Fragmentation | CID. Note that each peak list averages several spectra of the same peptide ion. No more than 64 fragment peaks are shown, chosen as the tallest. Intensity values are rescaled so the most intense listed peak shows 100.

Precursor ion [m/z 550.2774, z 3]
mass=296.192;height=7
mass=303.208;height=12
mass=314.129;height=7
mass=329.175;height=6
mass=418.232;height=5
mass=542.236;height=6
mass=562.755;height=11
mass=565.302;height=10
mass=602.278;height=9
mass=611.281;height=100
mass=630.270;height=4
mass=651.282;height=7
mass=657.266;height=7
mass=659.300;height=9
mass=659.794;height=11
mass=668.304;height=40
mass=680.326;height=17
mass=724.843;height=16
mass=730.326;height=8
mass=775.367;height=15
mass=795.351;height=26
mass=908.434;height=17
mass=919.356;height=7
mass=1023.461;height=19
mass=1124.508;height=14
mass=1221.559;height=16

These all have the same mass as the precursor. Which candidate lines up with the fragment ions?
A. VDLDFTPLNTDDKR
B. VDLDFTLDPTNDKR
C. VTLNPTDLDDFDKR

Answer: C, VTLNPTDLDDFDKR. Matched fragment ions of the b and y series: 3 for A, 3 for B and 14 for C.

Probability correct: 0.99
Assigned peaks:
y2 303.208
y3 418.232
y4 565.302
y5 680.326
y6 795.351
y7 908.434
y8 1023.461
y9 1124.508
y9^2 562.755
y10 1221.559
y10^2 611.281
y11^2 668.304
y12^2 724.843
y13^2 775.367
y10-18^2 602.278
y11-18^2 659.300
y11-17^2 659.794
b3-18 296.192
internal PTD 314.129
internal TLN 329.175
internal PTDLD 542.236
internal PTDLDD 657.266